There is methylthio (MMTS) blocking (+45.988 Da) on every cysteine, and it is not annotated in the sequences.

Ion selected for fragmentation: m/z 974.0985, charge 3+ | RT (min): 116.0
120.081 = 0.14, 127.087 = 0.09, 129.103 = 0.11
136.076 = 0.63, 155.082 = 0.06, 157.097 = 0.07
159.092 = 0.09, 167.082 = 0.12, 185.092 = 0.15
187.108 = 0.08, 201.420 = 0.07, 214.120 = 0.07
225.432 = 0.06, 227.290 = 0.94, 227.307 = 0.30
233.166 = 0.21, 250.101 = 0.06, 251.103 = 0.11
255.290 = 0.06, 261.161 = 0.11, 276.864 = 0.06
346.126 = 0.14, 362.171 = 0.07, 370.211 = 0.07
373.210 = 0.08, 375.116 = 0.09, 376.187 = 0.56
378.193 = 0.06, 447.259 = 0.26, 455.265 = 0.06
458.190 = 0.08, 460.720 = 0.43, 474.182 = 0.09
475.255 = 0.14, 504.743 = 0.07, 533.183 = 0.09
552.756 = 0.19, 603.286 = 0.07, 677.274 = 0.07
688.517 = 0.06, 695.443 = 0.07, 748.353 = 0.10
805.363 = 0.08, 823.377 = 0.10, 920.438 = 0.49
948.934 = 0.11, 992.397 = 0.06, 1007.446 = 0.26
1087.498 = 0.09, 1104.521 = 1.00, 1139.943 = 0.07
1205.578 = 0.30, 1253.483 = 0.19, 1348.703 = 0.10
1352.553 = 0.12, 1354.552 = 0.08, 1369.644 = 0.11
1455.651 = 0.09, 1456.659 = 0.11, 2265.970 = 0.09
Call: LFDVSADSGDPCVLSYTPSPGCAVNSVK
Reliability: 0.90
Runners-up: none found
Modifications: only the fixed ones
Formula: C124H194N30O43S4
Theoretical neutral mass: 2919.2799 Da
Precursor error: -2.1 ppm
Intensity explained: 71%
Fragment ions:
120.081 = 0.14 (F immonium), 127.087 = 0.09 (internal PG-CO), 129.103 = 0.11 (y1-H2O)
136.076 = 0.63 (Y immonium), 155.082 = 0.06 (internal PG), 157.097 = 0.07 (internal PS-CO)
159.092 = 0.09 (?), 167.082 = 0.12 (internal PS-H2O), 185.092 = 0.15 (internal PS)
187.108 = 0.08 (internal VS), 201.420 = 0.07 (?), 214.120 = 0.07 (internal VN)
225.432 = 0.06 (?), 227.290 = 0.94 (?), 227.307 = 0.30 (?)
233.166 = 0.21 (a2), 250.101 = 0.06 (?), 251.103 = 0.11 (internal SY)
255.290 = 0.06 (?), 261.161 = 0.11 (b2), 276.864 = 0.06 (?)
346.126 = 0.14 (internal PCV), 362.171 = 0.07 (internal FDV), 370.211 = 0.07 (?)
373.210 = 0.08 (?), 375.116 = 0.09 (internal DSGD), 376.187 = 0.56 (b3)
378.193 = 0.06 (?), 447.259 = 0.26 (y4), 455.265 = 0.06 (?)
458.190 = 0.08 (?), 460.720 = 0.43 (y9^2), 474.182 = 0.09 (internal PGCAV)
475.255 = 0.14 (b4), 504.743 = 0.07 (?), 533.183 = 0.09 (?)
552.756 = 0.19 (y11^2), 603.286 = 0.07 (y12^2), 677.274 = 0.07 (?)
688.517 = 0.06 (?), 695.443 = 0.07 (?), 748.353 = 0.10 (b7)
805.363 = 0.08 (y8-H2O), 823.377 = 0.10 (y8), 920.438 = 0.49 (y9)
948.934 = 0.11 (y18-NH3^2), 992.397 = 0.06 (?), 1007.446 = 0.26 (b10)
1087.498 = 0.09 (y11-NH3), 1104.521 = 1.00 (y11), 1139.943 = 0.07 (?)
1205.578 = 0.30 (y12), 1253.483 = 0.19 (b12), 1348.703 = 0.10 (?)
1352.553 = 0.12 (b13), 1354.552 = 0.08 (?), 1369.644 = 0.11 (?)
1455.651 = 0.09 (y14), 1456.659 = 0.11 (y14+i), 2265.970 = 0.09 (?)

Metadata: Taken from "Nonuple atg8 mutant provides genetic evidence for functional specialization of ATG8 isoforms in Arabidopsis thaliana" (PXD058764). Organism(s): Arabidopsis thaliana. Recorded for this sample: strain: Col-0; material: seedlings, 7-day-old; extract: streptavidin pull-down of biotinylated proteins, on-bead trypsin digest. Enzymatic digestion was performed using trypsin. Instrument: Orbitrap Exploris 480, HCD.